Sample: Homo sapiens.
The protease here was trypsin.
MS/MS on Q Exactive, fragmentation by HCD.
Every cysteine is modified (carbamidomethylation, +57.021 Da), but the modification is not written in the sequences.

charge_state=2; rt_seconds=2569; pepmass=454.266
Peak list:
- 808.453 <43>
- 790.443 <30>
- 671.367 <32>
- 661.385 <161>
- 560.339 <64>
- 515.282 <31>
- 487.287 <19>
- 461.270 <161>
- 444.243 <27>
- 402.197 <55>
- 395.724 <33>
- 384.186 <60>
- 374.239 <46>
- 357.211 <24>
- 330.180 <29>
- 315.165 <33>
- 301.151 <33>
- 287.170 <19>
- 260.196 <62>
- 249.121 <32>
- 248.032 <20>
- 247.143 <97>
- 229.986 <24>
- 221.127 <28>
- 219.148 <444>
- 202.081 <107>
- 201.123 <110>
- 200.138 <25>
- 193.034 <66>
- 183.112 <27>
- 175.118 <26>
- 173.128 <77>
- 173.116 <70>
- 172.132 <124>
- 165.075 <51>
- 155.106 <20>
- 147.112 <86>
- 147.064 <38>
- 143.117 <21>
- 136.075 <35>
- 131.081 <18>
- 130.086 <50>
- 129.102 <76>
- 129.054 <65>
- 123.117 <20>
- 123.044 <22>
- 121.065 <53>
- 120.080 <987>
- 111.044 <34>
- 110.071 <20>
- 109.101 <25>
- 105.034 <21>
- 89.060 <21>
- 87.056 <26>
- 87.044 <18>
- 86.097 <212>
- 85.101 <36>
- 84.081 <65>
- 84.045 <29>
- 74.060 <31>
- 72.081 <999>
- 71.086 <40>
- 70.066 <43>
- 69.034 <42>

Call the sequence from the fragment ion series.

At charge 2+, a precursor m/z of 454.266 gives a neutral mass of 906.517 Da.

From the C-terminus, the y series, with water plus one proton (19.018) as its origin:
y1 147.112: +128.094 = K
y2 260.196: +113.084 = L/I
y3 374.239: +114.043 = N
y4 461.270: +87.031 = S
y5 560.339: +99.069 = V
y6 661.385: +101.046 = T
y7 808.453: +147.068 = F
Last y ion to whole peptide (MH+): 99.07 = V

Peptide match VFTVSNIK; calc. mass 906.517 Da. The mass differences alone cannot distinguish L from I.

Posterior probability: 99%
Identified fragments:
72.081  imm V
120.080  imm F
219.148  a2
86.097  imm L/I
461.270  y4
661.385  y6
201.123  int. TV
202.081  int. SN
247.143  b2
147.112  y1
173.128  int. TV-CO
129.102  y1-H2O
84.081  imm K-NH3
560.339  y5
260.196  y2
402.197  int. TVSN
130.086  y1-NH3
374.239  y3
808.453  y7
395.724  y7-H2O(2+)
315.165  int. SNI
301.151  int. VSN
249.121  int. FT
74.060  imm T
790.443  y7-H2O
330.180  b3-H2O
221.127  int. FT-CO
444.243  y4-NH3
183.112  int. TV-H2O
87.056  imm N
357.211  y3-NH3